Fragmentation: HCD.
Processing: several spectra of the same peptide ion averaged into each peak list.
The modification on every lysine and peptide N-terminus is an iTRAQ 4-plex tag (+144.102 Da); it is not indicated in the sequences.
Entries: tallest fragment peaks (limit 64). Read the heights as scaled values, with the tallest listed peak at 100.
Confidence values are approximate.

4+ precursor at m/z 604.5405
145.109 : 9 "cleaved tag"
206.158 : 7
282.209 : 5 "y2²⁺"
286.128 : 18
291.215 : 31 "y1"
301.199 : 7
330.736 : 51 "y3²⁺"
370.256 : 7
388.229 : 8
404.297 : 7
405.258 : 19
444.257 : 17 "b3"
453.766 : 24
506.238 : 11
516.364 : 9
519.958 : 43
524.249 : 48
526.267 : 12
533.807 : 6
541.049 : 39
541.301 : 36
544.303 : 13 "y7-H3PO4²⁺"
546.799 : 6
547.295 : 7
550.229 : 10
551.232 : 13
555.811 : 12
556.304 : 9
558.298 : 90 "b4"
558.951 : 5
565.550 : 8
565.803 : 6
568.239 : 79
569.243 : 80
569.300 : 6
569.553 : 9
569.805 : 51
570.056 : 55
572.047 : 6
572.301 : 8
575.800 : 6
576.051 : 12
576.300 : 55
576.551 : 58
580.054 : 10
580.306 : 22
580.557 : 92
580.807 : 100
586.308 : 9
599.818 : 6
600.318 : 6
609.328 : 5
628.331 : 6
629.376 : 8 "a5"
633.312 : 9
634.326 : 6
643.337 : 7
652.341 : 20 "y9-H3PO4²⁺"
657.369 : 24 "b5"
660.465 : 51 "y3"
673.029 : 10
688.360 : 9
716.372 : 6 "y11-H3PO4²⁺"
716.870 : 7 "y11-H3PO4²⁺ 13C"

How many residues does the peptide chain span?
A total of 18 residues.

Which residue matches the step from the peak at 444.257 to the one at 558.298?
Subtraction gives 114.041, which matches the residue mass of asparagine (N) (114.043).

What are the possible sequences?
1. LGENVNDGASENS[+79.9663]EDPKK (0.90)
2. LGENVNDGAS[+79.9663]ENSEDPKK (0.10)

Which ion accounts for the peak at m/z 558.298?
It is b4 at m/z 558.298: the first 4 residues (LGEN), charge 1+.

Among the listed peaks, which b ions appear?
b3, b4 and b5.

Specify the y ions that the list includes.
y1, y2 and y3.